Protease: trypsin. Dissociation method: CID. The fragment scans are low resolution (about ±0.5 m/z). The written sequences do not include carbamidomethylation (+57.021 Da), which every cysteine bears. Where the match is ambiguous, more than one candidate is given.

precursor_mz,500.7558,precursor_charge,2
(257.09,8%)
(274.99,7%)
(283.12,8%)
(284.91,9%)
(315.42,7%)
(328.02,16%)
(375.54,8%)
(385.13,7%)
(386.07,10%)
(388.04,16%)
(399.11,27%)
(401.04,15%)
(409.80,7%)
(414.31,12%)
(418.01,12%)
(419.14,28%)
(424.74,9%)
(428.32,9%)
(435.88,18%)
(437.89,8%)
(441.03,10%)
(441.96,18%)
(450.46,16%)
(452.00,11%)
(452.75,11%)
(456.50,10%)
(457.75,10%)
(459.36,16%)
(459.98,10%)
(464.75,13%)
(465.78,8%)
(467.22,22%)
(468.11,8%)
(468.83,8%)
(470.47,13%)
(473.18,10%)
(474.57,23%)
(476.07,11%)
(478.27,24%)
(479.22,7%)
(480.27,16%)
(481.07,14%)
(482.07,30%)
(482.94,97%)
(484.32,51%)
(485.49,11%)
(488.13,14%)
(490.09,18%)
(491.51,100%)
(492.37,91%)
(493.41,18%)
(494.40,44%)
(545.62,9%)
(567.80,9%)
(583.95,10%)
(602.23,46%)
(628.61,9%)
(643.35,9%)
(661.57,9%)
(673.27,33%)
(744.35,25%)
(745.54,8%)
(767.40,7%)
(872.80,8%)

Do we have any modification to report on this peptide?
No, none.

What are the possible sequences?
AGGAAAPAAESK
Posterior probability: 99%

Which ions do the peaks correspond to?
257.09 [b4], 328.02 [b5], 399.11 [b6], 478.27 [b7-H2O], 479.22 [b7-H2O isotope], 488.13 [y5-NH3], 491.51 [parent-H2O 2+], 602.23 [y6], 673.27 [y7], 744.35 [y8], 745.54 [y8 isotope], 767.40 [b10]

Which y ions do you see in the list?
y6, y7 and y8.

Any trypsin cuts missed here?
Missed cleavages: none.

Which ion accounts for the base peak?
m/z 491.51 is parent-H2O 2+: the whole peptide after loss of water.

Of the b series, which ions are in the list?
b4, b5, b6 and b10.